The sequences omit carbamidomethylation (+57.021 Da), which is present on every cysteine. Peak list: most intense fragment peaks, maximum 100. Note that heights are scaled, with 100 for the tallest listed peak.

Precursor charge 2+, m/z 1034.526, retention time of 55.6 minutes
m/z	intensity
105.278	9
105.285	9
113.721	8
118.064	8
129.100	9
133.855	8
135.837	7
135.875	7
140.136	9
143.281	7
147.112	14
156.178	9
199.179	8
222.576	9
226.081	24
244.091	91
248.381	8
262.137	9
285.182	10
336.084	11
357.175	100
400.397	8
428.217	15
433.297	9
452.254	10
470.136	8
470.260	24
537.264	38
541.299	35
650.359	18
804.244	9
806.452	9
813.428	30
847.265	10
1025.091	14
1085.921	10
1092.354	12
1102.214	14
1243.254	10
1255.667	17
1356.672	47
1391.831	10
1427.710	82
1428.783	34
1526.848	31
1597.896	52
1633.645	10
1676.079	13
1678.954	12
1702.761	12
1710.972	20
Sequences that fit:
* ENIIAVATTNNLYIFQDK at M+1, highly likely, 90%
Calculated monoisotopic mass: 2066.0684 Da
Intensity explained: 48%
Protein match: Serine/threonine-protein phosphatase 2A 55 kDa regulatory subunit B alpha isoform (PPP2R2A, P63151)
Observed mass: 2067.037 Da (M+1 peak)
Order taken from the database: E1-N2, T8-I14, F15-Q16
Fragment assignments:
147.112  y1
262.137  y2
537.264  y4
1356.672  y11
1427.710  y12
244.091  b2
357.175  b3
470.260  b4
541.299  b5
129.100  y1-H2O
226.081  b2-H2O
452.254  b4-H2O

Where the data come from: The sample comes from Homo sapiens. Proteolytic enzyme: trypsin. Fragmentation method: HCD.